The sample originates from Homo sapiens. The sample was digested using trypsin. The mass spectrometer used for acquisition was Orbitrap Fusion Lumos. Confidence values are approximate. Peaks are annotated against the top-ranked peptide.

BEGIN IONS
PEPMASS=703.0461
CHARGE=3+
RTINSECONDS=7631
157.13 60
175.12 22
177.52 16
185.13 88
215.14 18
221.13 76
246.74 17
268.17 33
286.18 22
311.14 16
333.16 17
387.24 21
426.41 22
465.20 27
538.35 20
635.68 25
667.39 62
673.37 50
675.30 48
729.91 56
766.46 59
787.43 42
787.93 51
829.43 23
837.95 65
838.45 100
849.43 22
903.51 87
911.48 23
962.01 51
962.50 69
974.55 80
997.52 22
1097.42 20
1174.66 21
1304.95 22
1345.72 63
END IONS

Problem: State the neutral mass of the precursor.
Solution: Result 2106.116 Da; calc: (m/z − 1.00728) × 3.

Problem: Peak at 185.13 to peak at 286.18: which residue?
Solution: The gap amounts to 101.05; the matching residue is threonine (T) at residue mass 101.05.

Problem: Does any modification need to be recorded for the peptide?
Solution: No, none.

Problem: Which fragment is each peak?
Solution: 175.12 -> y1+ +R; 538.35 -> y4+ +HLL; 667.39 -> y5+ +E; 766.46 -> y6+ +V; 903.51 -> y7+ +H; 974.55 -> y8+ +A; 1174.66 -> y10+ +SL; 1345.72 -> y12+ +GN; 673.37 -> y12++; 729.91 -> y13++ +I; 787.43 -> y14++ +D; 837.95 -> y15++ +T; 911.48 -> y16++ +F; 962.01 -> y17++ +T; 997.52 -> y18++ +A; 185.13 -> b2+ +IA; 286.18 -> b3+ +T; 829.43 -> y15-NH3++; 268.17 -> b3-H2O+; 157.13 -> a2+; 787.93 -> y14++ isotope; 838.45 -> y15++ isotope; 962.50 -> y17++ isotope

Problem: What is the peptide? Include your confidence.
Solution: IATFTDIGNSLAHVEHLLR - 0.99

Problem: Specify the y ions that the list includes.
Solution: y1, y4, y5, y6, y7, y8, y10, y12, y13, y14, y15, y16, y17 and y18.